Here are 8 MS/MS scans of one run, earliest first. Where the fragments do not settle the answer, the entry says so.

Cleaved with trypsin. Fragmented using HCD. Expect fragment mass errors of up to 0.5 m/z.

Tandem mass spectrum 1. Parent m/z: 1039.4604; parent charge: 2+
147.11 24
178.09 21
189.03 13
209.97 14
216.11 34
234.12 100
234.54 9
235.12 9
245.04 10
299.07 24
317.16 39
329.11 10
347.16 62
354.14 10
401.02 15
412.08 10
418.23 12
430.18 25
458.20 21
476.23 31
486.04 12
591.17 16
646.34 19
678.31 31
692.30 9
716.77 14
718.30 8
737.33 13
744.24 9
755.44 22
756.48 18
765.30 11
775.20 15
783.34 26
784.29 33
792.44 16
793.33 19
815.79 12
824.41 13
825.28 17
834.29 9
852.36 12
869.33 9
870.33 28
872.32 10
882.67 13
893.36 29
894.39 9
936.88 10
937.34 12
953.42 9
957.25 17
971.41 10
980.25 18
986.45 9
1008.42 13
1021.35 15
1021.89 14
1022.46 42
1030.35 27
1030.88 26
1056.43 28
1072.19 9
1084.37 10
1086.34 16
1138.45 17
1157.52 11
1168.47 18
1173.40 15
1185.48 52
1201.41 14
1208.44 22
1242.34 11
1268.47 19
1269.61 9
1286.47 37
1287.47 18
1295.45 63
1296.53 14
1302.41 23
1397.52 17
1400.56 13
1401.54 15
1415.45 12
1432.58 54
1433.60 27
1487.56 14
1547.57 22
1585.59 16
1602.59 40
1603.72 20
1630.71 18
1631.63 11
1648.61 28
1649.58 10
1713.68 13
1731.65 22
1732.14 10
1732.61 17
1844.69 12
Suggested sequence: TSQLTDHSE(+57.02)ETNSDELSK, probability 0.90
Fragment assignments:
147.11,y1
234.12,y2
347.16,y3
476.23,y4
591.17,y5
678.31,y6
792.44,y7
893.36,y8
1022.46,y9
1208.44,y10
1295.45,y11
1432.58,y12
716.77,y12++
1547.57,y13
1648.61,y14
189.03,b2
317.16,b3
430.18,b4
646.34,b6
783.34,b7
870.33,b8
1056.43,b9
1185.48,b10
1286.47,b11
1400.56,b12
1487.56,b13
1602.59,b14
1731.65,b15
1844.69,b16
216.11,y2-H2O
458.20,y4-H2O
299.07,b3-H2O
765.30,b7-H2O
852.36,b8-H2O
1168.47,b10-NH3
1268.47,b11-H2O
1585.59,b14-NH3
1713.68,b15-H2O
1030.35,parent-H2O++
894.39,y8 isotope
1269.61,b11-H2O isotope
1287.47,b11 isotope
1296.53,y11 isotope
1433.60,y12 isotope
1603.72,b14 isotope
1649.58,y14 isotope

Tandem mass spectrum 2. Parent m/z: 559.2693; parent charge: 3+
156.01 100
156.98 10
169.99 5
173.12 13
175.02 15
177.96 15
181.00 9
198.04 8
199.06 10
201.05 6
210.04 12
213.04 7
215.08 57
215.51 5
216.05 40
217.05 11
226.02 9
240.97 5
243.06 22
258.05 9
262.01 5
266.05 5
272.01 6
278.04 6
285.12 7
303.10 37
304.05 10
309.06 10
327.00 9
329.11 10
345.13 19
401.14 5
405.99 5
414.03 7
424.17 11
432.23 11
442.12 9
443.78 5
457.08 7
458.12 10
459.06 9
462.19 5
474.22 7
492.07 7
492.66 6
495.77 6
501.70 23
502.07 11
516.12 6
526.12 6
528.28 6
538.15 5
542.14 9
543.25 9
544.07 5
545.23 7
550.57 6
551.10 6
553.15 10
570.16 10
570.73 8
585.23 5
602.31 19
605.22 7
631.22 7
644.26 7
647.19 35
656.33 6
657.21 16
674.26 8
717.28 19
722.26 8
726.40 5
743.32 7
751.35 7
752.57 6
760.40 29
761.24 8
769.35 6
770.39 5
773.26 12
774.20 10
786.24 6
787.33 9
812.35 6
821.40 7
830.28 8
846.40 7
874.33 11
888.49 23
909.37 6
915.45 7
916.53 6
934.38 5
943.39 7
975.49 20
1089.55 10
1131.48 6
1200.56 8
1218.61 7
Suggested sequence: IESQENSKLSQEFH, probability 0.99
Fragment assignments:
156.01,y1
303.10,y2
432.23,y3
647.19,y5
760.40,y6
888.49,y7
975.49,y8
1089.55,y9
545.23,y9++
1218.61,y10
717.28,y12++
243.06,b2
458.12,b4
542.14,y4-H2O
743.32,y6-NH3
570.16,b5-NH3
215.08,a2
761.24,y6 isotope

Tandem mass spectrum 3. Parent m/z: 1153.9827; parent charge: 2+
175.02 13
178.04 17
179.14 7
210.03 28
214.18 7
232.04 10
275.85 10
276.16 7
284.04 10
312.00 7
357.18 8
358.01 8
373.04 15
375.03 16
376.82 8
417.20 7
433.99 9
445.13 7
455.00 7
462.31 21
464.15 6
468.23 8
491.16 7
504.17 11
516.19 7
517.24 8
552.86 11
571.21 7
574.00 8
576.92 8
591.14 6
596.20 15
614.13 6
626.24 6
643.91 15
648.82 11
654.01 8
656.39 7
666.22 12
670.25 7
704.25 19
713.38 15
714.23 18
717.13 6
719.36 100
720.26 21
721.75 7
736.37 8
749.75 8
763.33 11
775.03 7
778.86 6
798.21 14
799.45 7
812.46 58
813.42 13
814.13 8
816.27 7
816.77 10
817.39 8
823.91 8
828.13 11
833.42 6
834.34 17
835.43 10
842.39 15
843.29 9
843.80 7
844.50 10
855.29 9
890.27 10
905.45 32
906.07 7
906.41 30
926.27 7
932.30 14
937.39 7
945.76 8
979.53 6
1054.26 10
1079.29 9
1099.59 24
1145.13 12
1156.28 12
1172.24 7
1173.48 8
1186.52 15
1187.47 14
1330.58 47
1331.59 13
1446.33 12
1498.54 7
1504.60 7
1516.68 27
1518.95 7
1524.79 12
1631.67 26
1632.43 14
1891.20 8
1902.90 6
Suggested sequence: LSTDC(+57.02)VDADGSSH(+57.02)ADGAEWTR, probability 0.90
Fragment assignments:
175.02,y1
276.16,y2
462.31,y3
719.36,y6
834.34,y7
905.45,y8
1099.59,y9
1186.52,y10
1330.58,y12
1516.68,y14
1631.67,y15
1054.26,y19++
417.20,b4
445.13,y3-NH3
817.39,y7-NH3
284.04,b3-H2O
844.50,b8-H2O
763.33,a7
1145.13,parent-H2O++
720.26,y6 isotope
835.43,y7 isotope
1187.47,y10 isotope
1331.59,y12 isotope

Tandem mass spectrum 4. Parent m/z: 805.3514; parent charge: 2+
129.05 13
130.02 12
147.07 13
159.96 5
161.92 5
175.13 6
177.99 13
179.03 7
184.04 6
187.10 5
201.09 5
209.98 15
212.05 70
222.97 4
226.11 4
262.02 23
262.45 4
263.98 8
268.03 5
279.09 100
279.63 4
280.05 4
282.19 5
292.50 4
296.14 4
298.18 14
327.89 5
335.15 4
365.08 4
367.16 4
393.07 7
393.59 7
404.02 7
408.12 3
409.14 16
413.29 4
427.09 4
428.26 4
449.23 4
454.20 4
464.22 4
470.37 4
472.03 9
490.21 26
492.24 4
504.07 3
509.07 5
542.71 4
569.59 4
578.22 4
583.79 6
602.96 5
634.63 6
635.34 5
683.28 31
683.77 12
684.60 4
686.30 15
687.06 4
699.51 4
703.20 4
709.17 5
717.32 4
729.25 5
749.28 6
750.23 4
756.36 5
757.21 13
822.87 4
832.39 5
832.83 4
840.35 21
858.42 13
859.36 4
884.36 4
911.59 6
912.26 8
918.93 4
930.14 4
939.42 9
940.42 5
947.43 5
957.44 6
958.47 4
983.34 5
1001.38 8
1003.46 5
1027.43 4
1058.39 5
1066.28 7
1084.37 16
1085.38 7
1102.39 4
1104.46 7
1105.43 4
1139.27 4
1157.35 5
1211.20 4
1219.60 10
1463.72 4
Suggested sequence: EDPH(+57.02)AC(+57.02)YATVFDK, probability 0.65
Fragment assignments:
147.07,y1
262.02,y2
409.14,y3
1003.46,y8
683.28,y11++
1001.38,b8
1102.39,b9
129.05,y1-H2O
490.21,y4-H2O
749.28,b6-H2O
912.26,b7-H2O
983.34,b8-H2O
1084.37,b9-H2O
1085.38,b9-H2O isotope

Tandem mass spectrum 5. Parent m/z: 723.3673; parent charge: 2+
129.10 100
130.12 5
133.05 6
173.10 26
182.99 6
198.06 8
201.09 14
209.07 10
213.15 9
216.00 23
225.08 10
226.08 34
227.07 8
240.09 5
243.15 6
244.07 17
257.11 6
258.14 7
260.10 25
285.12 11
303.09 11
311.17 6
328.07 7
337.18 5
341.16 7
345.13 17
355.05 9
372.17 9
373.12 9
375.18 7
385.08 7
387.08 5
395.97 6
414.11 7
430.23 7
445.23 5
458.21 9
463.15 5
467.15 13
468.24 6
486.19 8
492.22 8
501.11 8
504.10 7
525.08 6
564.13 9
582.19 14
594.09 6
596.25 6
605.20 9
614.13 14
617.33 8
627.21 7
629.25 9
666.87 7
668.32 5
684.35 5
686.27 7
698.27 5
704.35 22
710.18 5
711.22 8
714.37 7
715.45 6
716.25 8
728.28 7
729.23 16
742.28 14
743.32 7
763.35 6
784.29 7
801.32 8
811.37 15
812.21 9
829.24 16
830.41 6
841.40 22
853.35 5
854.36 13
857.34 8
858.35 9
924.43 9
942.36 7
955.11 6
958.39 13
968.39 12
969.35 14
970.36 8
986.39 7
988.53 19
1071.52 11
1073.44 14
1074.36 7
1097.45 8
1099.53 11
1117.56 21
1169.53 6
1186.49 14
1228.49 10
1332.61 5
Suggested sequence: LSQEFHSLEDKL, probability 0.99
Fragment assignments:
260.10,y2
375.18,y3
504.10,y4
617.33,y5
704.35,y6
841.40,y7
988.53,y8
1117.56,y9
1332.61,y11
666.87,y11++
201.09,b2
458.21,b4
605.20,b5
742.28,b6
829.24,b7
942.36,b8
1071.52,b9
1186.49,b10
243.15,y2-NH3
486.19,y4-H2O
686.27,y6-H2O
1099.53,y9-H2O
182.99,b2-H2O
311.17,b3-H2O
811.37,b7-H2O
924.43,b8-H2O
1169.53,b10-NH3
173.10,a2
430.23,a4
801.32,a7
743.32,b6 isotope
812.21,b7-H2O isotope
830.41,b7 isotope

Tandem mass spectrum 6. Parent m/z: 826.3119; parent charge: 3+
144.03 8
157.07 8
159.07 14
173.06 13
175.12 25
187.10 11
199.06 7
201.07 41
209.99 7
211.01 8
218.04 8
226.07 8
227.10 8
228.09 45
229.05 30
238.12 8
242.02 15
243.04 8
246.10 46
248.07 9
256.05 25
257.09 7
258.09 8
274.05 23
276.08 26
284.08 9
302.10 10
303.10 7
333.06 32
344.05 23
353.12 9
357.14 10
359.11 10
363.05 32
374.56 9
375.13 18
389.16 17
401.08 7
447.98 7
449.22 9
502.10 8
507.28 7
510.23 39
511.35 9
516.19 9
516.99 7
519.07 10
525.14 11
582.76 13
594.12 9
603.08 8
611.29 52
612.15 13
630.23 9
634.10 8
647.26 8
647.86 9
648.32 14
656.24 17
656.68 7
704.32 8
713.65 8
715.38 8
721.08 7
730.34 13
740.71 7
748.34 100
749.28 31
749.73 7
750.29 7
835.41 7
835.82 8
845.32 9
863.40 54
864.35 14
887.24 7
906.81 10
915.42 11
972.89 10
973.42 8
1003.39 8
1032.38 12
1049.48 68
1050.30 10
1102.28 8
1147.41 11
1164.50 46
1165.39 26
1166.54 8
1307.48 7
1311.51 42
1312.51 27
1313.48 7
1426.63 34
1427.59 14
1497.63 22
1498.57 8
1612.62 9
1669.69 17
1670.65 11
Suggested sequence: (+57.02)-SEDGSDC(+57.02)GDADFDWDHTFSTR, probability 0.60; SE(+57.02)DGSDC(+57.02)GDADFDWDHTFSTR, probability 0.10
Fragment assignments, taking the likeliest candidate:
175.12,y1
276.08,y2
363.05,y3
510.23,y4
611.29,y5
748.34,y6
863.40,y7
1049.48,y8
1164.50,y9
582.76,y9++
1311.51,y10
656.24,y10++
1426.63,y11
713.65,y11++
1497.63,y12
1612.62,y13
1669.69,y14
835.82,y14++
915.42,y15++
972.89,y16++
1102.28,y19++
274.05,b2
389.16,b3
157.07,y1-H2O
258.09,y2-H2O
730.34,y6-H2O
845.32,y7-H2O
647.26,y10-H2O++
256.05,b2-H2O
630.23,b6-H2O
246.10,a2
648.32,b12-H2O++ or b6
159.07,immonium W
511.35,y4 isotope
612.15,y5 isotope
864.35,y7 isotope
1050.30,y8 isotope
1165.39,y9 isotope
1312.51,y10 isotope
1427.59,y11 isotope
1498.57,y12 isotope
1670.65,y14 isotope

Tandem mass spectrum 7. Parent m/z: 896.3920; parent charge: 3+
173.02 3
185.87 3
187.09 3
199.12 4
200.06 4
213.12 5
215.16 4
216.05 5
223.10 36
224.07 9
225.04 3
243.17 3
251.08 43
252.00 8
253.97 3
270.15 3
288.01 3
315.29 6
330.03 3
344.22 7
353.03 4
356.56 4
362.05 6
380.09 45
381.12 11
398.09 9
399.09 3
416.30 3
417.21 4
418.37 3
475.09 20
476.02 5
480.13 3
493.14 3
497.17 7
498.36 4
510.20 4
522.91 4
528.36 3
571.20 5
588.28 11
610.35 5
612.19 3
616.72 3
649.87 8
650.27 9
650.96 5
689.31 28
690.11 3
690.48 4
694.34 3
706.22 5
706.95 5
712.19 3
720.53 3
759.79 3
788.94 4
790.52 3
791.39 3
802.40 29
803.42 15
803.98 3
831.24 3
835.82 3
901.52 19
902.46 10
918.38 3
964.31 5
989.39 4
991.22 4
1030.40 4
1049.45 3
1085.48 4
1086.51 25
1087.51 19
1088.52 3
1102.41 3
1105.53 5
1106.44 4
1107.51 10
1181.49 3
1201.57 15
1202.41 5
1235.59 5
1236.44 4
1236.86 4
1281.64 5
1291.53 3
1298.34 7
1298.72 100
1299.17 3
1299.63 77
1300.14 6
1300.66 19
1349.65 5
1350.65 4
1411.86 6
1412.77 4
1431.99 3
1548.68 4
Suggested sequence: DEEEAEGAEPGSAPGQEPEAPPPATPQ, probability 0.30
Fragment assignments:
416.30,y4
610.35,y6
831.24,b8
1201.57,b12
398.09,y4-H2O
689.31,y7-H2O
475.09,a4
1086.51,a11
399.09,y4-H2O isotope
690.11,y7-H2O isotope
1202.41,b12 isotope

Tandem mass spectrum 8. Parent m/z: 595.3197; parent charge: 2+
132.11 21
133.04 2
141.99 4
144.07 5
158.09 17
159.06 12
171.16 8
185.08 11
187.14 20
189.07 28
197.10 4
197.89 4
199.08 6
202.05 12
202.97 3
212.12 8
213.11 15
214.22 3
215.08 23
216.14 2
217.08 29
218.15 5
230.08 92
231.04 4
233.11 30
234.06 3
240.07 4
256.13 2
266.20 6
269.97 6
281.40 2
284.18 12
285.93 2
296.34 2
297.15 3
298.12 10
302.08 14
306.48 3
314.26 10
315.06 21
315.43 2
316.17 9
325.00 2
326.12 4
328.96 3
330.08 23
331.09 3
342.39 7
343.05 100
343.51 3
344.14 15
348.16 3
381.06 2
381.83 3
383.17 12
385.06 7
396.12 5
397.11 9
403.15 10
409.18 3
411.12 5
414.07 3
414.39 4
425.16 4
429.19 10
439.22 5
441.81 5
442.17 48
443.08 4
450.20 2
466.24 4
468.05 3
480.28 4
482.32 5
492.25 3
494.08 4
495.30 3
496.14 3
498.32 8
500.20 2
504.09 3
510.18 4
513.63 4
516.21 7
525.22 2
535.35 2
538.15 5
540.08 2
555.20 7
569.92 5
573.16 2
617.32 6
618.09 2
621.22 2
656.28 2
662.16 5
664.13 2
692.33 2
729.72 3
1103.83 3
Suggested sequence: (+57.02)-GDIVLTSVDTL, probability 0.75
Fragment assignments:
132.11,y1
233.11,y2
348.16,y3
230.08,b2
343.05,b3
442.17,b4
555.20,b5
656.28,b6
215.08,y2-H2O
330.08,y3-H2O
429.19,y4-H2O
516.21,y5-H2O
617.32,y6-H2O
212.12,b2-H2O
202.05,a2
315.06,a3
443.08,b4 isotope